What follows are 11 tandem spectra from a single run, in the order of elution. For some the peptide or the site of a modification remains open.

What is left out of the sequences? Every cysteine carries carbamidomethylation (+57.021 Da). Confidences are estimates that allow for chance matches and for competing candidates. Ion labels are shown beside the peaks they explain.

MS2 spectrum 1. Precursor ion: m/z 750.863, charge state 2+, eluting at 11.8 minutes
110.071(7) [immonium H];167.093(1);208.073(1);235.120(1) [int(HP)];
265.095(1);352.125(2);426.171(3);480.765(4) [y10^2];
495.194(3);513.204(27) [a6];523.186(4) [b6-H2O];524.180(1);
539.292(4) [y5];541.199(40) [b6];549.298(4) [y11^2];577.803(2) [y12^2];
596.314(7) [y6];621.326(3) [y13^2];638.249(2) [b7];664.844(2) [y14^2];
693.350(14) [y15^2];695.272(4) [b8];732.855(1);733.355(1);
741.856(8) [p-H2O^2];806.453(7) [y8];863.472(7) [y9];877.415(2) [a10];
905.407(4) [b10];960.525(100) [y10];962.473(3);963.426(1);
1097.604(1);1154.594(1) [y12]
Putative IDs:
1. DGSSGHPGPIGPP[+15.9949]GPR [medium]

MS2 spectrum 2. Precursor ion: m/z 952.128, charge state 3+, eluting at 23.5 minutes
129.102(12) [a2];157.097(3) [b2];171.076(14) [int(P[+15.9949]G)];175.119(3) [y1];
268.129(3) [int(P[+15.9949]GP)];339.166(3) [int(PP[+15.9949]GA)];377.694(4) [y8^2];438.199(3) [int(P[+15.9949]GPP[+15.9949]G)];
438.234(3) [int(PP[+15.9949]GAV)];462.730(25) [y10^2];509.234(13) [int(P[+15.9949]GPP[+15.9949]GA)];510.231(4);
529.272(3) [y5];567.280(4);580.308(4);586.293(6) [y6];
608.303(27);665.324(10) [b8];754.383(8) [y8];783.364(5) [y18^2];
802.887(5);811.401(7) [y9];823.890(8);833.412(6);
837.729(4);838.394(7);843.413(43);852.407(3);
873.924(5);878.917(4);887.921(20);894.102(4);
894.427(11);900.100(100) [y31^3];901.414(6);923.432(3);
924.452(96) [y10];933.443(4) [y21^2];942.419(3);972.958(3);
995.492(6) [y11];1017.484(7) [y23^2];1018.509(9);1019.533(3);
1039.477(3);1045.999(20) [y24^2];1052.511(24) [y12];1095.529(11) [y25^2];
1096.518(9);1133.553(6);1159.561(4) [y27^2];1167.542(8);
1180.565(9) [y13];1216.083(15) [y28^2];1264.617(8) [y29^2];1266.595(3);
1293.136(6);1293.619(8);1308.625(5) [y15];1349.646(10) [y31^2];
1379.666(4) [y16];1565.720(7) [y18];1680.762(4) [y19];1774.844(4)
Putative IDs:
1. GVP[+15.9949]GPP[+15.9949]GAVGPAGKDGEAGAQGAP[+15.9949]GPAGPAGER [medium]

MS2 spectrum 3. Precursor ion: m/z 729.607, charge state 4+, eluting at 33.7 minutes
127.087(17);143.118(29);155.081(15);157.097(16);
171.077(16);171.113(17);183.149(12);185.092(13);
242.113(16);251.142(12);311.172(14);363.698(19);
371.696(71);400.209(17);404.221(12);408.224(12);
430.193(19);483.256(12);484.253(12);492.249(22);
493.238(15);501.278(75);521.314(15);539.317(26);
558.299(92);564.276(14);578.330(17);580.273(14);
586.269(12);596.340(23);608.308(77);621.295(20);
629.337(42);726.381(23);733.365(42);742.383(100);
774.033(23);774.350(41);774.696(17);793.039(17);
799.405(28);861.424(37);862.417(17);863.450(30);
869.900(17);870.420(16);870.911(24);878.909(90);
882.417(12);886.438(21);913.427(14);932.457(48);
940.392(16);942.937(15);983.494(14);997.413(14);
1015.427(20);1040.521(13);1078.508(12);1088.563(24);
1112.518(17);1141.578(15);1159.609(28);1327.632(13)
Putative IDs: no peptide assigned

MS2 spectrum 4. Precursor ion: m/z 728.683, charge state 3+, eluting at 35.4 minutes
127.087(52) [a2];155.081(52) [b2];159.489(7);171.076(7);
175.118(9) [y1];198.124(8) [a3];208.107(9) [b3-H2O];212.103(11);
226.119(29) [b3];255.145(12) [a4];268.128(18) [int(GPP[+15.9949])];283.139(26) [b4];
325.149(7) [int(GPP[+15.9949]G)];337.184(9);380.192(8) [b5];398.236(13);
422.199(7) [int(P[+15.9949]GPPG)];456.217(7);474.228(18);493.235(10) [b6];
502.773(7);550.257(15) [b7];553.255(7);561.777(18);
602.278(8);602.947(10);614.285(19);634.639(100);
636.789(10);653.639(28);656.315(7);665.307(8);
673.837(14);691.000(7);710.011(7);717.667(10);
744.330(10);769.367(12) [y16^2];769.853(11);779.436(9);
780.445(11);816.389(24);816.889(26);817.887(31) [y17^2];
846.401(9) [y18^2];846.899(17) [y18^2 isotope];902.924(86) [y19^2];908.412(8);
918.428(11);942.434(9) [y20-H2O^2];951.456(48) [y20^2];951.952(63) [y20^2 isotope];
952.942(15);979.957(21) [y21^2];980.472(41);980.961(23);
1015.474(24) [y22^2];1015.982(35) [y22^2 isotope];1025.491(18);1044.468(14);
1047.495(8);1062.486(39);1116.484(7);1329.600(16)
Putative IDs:
1. GPAGPP[+15.9949]GPPGTSGPPGLQGMPGER [low]

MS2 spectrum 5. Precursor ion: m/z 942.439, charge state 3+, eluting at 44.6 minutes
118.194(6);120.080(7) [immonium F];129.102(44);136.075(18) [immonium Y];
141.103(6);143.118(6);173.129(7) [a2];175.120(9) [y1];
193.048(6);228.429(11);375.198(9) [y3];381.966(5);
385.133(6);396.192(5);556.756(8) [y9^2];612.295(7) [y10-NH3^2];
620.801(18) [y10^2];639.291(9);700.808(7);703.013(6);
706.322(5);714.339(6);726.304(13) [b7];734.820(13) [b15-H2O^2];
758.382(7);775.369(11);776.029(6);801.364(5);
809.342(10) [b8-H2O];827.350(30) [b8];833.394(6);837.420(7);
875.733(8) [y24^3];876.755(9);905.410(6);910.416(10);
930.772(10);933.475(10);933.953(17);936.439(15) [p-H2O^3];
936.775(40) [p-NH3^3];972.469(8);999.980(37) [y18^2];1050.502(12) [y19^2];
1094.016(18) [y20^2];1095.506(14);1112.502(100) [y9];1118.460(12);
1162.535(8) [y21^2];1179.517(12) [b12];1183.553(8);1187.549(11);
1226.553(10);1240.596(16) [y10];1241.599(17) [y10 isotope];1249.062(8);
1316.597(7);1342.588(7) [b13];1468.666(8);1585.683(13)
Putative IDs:
1. SLEGDHSTPPSAYGSVKPYTNFDAER [fairly high]
Calculated mass: 2824.2940 Da
Protein's organism: Rattus norvegicus

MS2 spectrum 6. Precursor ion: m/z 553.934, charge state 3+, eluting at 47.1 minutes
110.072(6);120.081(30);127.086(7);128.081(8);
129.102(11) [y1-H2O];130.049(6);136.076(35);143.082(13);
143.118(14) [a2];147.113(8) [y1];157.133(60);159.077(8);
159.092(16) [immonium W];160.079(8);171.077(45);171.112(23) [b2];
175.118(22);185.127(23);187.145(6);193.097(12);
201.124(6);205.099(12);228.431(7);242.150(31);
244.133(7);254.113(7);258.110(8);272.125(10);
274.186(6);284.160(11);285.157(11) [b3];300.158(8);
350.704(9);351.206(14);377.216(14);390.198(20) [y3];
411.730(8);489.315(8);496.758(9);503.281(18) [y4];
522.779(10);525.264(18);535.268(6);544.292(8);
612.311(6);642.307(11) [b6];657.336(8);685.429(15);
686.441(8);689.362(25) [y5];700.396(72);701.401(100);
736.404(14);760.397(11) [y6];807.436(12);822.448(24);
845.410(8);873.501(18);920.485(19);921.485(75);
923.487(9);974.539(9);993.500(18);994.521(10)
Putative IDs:
1. VANVEEEEAWINEK [fairly high]
Calculated mass: 1658.7788 Da

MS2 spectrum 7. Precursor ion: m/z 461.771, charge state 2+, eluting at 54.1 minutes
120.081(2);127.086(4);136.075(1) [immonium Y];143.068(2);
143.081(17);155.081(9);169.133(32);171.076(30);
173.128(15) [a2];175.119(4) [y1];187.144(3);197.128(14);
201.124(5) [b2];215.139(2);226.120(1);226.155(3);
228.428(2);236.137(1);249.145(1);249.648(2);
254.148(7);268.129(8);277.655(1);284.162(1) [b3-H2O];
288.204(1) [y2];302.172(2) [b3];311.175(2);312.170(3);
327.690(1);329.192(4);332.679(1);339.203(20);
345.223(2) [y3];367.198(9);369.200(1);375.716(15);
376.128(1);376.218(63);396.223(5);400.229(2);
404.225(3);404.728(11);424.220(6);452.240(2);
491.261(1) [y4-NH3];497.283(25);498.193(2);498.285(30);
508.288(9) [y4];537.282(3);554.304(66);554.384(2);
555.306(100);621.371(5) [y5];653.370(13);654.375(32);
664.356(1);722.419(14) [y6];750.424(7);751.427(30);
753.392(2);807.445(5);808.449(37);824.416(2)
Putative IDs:
1. SLTLYGLR [fairly high]
Calculated mass: 921.5284 Da

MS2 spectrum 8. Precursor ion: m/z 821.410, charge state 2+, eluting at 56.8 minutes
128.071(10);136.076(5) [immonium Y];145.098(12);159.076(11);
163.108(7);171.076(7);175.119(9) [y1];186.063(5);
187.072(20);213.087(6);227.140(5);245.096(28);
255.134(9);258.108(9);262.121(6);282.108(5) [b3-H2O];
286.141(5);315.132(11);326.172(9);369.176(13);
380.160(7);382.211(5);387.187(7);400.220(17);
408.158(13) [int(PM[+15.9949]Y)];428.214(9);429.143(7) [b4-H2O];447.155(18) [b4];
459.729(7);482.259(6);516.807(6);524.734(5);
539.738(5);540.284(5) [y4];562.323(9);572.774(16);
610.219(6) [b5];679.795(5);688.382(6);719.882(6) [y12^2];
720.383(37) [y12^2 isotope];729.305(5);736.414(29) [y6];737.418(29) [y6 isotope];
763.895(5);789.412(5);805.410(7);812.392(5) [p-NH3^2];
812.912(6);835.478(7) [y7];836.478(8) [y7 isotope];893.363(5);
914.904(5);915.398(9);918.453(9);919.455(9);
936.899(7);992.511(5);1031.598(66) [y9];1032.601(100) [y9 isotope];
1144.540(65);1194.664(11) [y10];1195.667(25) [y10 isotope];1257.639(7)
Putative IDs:
1. DSPM[+15.9949]YPVVPVHLDR selected as M+1 [fairly high]
Calculated mass: 1639.8028 Da

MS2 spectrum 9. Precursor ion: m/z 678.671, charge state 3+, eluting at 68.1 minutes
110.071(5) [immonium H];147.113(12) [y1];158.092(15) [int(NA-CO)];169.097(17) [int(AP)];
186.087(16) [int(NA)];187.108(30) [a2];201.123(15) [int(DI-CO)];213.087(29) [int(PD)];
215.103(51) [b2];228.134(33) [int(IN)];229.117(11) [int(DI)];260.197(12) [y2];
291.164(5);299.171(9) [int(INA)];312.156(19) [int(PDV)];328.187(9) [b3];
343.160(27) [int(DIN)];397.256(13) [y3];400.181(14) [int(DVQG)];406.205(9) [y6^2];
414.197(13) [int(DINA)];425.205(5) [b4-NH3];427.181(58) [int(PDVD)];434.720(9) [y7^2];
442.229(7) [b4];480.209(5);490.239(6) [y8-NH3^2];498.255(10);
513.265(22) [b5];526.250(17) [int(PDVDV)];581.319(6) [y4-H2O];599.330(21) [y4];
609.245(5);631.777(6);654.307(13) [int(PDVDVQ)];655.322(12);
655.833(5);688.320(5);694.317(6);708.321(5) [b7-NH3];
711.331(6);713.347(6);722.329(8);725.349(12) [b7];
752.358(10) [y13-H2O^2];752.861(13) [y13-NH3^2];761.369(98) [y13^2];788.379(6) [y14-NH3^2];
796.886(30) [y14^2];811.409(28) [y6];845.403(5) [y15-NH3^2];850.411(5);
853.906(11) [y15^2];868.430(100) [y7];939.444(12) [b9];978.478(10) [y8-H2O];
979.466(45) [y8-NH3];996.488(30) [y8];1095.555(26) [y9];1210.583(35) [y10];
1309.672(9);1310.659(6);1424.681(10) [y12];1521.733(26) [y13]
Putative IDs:
1. VDINAPDVDVQGPDW[+15.9949]HLK [fairly high]
Calculated mass: 2032.9854 Da

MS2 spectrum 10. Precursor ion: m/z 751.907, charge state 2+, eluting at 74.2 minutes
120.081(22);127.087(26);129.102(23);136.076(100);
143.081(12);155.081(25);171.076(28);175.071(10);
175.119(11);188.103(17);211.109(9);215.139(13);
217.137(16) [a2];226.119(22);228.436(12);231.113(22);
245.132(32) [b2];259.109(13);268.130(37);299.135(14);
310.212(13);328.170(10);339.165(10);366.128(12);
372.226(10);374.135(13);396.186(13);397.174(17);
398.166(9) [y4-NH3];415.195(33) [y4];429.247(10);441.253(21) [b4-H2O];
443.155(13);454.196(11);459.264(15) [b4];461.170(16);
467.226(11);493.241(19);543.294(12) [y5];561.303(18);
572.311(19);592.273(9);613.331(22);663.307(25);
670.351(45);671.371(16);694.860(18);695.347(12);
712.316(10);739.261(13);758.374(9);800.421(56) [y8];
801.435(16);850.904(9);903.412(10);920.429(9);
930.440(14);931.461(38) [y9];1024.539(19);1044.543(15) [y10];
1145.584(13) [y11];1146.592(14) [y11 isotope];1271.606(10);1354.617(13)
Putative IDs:
1. MLITIMGTVKPNAN [high]
Calculated mass: 1501.7997 Da

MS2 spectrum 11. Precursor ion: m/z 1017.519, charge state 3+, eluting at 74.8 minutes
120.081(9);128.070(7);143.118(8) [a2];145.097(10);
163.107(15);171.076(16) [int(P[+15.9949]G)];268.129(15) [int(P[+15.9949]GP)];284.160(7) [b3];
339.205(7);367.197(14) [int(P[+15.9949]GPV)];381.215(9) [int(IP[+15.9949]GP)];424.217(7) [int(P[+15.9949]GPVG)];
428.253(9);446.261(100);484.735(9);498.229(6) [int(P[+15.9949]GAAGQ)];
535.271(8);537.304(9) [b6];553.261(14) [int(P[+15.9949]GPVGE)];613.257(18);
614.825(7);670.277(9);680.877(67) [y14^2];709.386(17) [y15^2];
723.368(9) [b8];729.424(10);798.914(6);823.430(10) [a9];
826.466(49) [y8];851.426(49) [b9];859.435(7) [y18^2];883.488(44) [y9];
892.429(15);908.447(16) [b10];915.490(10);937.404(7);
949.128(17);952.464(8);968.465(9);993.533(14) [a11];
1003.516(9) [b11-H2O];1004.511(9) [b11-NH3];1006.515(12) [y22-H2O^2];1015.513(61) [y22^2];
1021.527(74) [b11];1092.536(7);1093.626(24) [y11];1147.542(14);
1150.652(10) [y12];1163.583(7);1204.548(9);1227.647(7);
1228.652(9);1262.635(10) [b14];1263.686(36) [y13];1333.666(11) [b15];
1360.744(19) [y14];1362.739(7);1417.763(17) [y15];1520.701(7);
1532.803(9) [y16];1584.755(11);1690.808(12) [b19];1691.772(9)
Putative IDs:
1. GIP[+15.9949]GPVGEQGLP[+15.9949]GAAGQDGPP[+15.9949]GPLGP[+15.9949]P[+15.9949]GLP[+15.9949]GLK [medium]

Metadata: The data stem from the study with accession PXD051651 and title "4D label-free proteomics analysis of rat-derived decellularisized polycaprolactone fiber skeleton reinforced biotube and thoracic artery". The sample originates from Rattus norvegicus. The study profiles the proteins in two decellularized rat-derived scaffolds to judge their capacity to induce vascular regeneration as vascular grafts. It compares a decellularized polycaprolactone fiber skeleton reinforced biotube with decellularized thoracic artery using label-free proteomics. Decellularized scaffolds trypsin-digested; peptides separated on EASY-nLC 1000 nano-UHPLC, NSI ionization, analysed label-free (4D) on Orbitrap Exploris 480. Sample details: material: decellularized polycaprolactone fiber reinforced biotube. Proteolysis: trypsin. Fragmentation | HCD.